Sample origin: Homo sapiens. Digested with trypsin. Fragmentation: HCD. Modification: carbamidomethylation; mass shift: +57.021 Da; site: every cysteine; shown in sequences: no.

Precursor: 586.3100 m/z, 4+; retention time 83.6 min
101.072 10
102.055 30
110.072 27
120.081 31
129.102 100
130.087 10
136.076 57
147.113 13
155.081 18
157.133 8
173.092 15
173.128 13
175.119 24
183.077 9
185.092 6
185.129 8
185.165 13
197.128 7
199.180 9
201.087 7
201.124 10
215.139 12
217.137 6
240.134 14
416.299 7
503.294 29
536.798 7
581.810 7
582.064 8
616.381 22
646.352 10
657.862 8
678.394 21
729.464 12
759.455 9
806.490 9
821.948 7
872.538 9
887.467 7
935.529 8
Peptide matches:
1. EAELKEAEKELHEKFDRLK 0.90
Modified residues: none; Formula: C103H168N28O34; Monoisotopic mass: 2341.2278 Da; Error: -7.2 ppm; Intensity explained: 51%; From protein: Septin-6 (SEPTIN6, Q14141); Protein's organism: Homo sapiens
Fragment ions:
147.113,y1
416.299,y3
678.394,y5
806.490,y6
935.529,y7
536.798,y8²⁺
657.862,y10²⁺
821.948,y13²⁺
201.087,b2
129.102,y1-H2O
130.087,y1-NH3
183.077,b2-H2O
102.055,a1
173.092,a2
581.810,parent-H2O⁴⁺
110.072,immonium H
120.081,immonium F
582.064,parent-H2O⁴⁺ M+1